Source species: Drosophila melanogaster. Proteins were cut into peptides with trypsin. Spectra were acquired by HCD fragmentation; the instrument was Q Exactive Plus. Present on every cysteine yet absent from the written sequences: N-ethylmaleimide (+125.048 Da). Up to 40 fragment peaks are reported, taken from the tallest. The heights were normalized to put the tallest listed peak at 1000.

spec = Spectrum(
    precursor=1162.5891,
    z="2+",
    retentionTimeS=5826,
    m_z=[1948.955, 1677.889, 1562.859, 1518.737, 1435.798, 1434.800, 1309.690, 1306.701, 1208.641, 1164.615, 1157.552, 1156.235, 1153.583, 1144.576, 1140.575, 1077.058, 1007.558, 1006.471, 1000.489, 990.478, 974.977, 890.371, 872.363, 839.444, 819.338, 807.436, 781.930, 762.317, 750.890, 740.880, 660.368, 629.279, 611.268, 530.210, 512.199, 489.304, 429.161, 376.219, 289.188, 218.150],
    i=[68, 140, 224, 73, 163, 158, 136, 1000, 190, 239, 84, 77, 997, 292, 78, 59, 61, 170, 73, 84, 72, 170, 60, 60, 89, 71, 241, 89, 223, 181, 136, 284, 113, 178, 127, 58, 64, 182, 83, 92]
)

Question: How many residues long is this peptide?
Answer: It contains 23 residues.

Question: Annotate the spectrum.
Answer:
y2 218.150
y3 289.188
y4 376.219
y5 489.304
y7 660.368
y8 807.436
y10 1007.558
y13 1306.701
y14 1434.800
y16 1562.859
y16²⁺ 781.930
y17 1677.889
y17²⁺ 839.444
y22²⁺ 1077.058
b7 762.317
b8 819.338
b9 890.371
b19 1948.955
b19²⁺ 974.977
b4-H2O 429.161
b5-H2O 530.210
b6-H2O 629.279
b9-H2O 872.363
precursor-H2O²⁺ 1153.583
y14 M+1 1435.798

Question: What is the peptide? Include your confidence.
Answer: [Acetyl]-ESTSTVDGAKPTTSIFGNISAAK
Probability: 0.85
Could also be: -

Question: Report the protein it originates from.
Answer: Nuclear pore complex protein Nup50 (Nup50, Q7K0D8), residues 149 to 171.